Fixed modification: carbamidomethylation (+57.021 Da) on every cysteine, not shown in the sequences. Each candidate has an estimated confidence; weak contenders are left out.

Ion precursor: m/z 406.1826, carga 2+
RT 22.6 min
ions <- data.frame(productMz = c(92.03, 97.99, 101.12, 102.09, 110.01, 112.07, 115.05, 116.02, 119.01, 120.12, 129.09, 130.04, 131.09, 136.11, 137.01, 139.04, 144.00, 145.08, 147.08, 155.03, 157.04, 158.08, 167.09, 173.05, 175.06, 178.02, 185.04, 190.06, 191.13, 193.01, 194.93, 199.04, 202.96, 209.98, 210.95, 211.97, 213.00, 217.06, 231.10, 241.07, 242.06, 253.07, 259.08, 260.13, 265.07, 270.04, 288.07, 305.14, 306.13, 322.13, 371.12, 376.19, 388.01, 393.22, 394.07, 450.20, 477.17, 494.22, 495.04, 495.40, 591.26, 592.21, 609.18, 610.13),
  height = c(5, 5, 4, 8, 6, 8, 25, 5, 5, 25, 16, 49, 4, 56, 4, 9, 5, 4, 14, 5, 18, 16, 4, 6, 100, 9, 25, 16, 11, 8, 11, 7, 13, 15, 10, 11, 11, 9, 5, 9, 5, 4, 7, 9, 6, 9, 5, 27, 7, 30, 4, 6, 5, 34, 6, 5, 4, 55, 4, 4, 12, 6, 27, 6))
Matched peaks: Imm-F at 120.12 | y1-H2O+ at 157.04 | y1+ or a2+ at 175.06 | b2-H2O+ at 185.04 | b2+ at 202.96 | y2-NH3+ or y5++ at 305.14 | y2+ at 322.13 | y3-NH3+ at 376.19 | y3+ at 393.22 | y3+ iso1 at 394.07 | y4-NH3+ at 477.17 | y4+ at 494.22 | y4+ iso1 at 495.04 | y5-H2O+ at 591.26 | y5+ at 609.18 | y5+ iso1 at 610.13
Interpretation: DSDTAFR
Conf.: confident
Chemical formula: C33H50N10O14
Calculated mass: 810.3508 Da
Share of listed intensity explained: 46%
Backbone bonds with an ion: 4 of 6
Order not shown by the fragments: D1-S2, F6-R7

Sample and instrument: Proteins were proteolysed with trypsin. Fragmentation mode: HCD. MS2 resolution: low (0.5 m/z tolerance).